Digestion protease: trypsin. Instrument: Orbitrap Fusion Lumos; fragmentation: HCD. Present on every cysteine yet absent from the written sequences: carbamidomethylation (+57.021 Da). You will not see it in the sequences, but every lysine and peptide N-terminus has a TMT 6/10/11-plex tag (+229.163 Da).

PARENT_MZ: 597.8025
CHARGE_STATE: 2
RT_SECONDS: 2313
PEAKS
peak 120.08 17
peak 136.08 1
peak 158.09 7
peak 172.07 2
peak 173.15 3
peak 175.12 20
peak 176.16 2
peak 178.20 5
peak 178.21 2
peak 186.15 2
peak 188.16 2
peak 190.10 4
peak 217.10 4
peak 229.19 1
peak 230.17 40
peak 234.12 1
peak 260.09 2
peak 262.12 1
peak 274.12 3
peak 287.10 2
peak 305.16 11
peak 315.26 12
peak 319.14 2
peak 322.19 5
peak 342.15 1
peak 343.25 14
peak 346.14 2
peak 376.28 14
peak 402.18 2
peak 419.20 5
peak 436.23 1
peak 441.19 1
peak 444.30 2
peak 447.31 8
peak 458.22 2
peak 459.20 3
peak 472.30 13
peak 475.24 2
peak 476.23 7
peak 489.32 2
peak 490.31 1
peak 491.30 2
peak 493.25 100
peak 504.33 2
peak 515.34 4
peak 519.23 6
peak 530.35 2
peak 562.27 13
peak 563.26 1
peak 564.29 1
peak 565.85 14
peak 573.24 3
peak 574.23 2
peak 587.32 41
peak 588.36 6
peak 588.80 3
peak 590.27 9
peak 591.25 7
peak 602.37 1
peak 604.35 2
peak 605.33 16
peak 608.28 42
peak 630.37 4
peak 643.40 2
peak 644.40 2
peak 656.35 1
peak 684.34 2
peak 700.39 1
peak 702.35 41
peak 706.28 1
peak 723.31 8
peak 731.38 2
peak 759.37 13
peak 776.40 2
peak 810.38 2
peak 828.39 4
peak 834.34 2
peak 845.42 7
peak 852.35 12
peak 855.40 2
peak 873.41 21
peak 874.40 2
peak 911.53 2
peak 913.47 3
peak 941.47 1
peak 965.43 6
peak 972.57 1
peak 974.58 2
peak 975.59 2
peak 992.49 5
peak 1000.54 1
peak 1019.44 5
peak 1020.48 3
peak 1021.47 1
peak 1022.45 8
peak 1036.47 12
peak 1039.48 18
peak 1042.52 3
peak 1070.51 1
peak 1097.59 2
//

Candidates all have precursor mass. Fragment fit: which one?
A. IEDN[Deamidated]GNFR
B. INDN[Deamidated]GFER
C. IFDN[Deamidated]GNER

Answer A: IEDN[Deamidated]GNFR. b and y ions with a match: 14 for A, 4 for B and 4 for C.

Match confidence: 99%
What each peak is:
F immonium: 120.08
y1-NH3: 158.09
int. GN: 172.07
y1: 175.12
whole tag: 230.17
int. NF-CO: 234.12
int. NF: 262.12
int. N[Deamidated]GN: 287.10
y2-NH3: 305.16
a1: 315.26
int. GNF: 319.14
y2: 322.19
b1: 343.25
y3-NH3: 419.20
y3: 436.23
a2: 444.30
b2: 472.30
y4-H2O: 475.24
y4-NH3: 476.23
y4: 493.25
b3: 587.32
precursor-H2O²⁺: 588.80
y5-NH3: 591.25
y5: 608.28
b4-H2O: 684.34
b4: 702.35
y6-NH3: 706.28
y6: 723.31
a5: 731.38
b5: 759.37
y7-H2O: 834.34
a6: 845.42
y7: 852.35
b6-H2O: 855.40
b6: 873.41
a7: 992.49
b7: 1020.48